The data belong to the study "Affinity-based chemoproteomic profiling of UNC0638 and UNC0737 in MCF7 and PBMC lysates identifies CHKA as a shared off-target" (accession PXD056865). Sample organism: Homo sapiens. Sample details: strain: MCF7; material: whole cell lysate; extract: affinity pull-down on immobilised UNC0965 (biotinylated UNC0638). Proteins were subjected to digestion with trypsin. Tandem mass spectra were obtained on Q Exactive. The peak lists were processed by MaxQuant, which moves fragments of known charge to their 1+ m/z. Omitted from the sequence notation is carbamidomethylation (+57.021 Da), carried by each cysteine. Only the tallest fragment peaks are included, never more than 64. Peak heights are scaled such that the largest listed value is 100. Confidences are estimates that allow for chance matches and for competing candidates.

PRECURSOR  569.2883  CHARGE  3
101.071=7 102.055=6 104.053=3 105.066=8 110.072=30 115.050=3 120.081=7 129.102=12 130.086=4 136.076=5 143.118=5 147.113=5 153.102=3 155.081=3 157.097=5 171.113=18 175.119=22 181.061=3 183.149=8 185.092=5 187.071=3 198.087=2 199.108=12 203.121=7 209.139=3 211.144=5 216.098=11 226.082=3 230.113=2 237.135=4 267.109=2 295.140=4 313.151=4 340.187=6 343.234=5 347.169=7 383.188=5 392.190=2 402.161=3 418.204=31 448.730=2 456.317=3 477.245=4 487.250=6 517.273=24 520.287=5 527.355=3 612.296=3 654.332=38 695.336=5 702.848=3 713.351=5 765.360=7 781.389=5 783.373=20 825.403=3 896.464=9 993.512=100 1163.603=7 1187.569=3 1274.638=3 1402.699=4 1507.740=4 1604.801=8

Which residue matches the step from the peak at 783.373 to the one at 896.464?
Gap 113.091: leucine or isoleucine (L/I), residue mass 113.084.

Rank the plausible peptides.
TPSQEGLPLEHVAGDR
How sure: high, 99%

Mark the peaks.
175.119 (y1); 347.169 (y3); 418.204 (y4); 517.273 (y5); 654.332 (y6); 783.373 (y7); 392.190 (y7^2); 896.464 (y8); 448.730 (y8^2); 993.512 (y9); 1507.740 (y14); 1604.801 (y15); 199.108 (b2); 713.351 (b7); 765.360 (y7-H2O); 383.188 (y7-H2O^2); 1274.638 (y12-H2O); 1402.699 (y13-H2O); 695.336 (b7-H2O); 171.113 (a2); 157.097 (internal PS-CO); 183.149 (internal LP-CO); 185.092 (internal PS); 187.071 (internal EG); 198.087 (internal SQ-H2O); 209.139 (internal HV-CO); 211.144 (internal LP); 216.098 (internal SQ); 237.135 (internal HV); 267.109 (internal EH); 295.140 (internal PSQ-H2O); 313.151 (internal PSQ); 340.187 (internal PLE); 402.161 (internal SQEG); 477.245 (internal PLEH); 612.296 (internal PSQEGL); 101.071 (Imm-Q); 102.055 (Imm-E); 110.072 (Imm-H)

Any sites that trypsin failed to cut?
Zero missed sites.

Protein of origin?
tRNA (uracil-5-)-methyltransferase homolog A (TRMT2A, Q8IZ69), residues 376 to 391.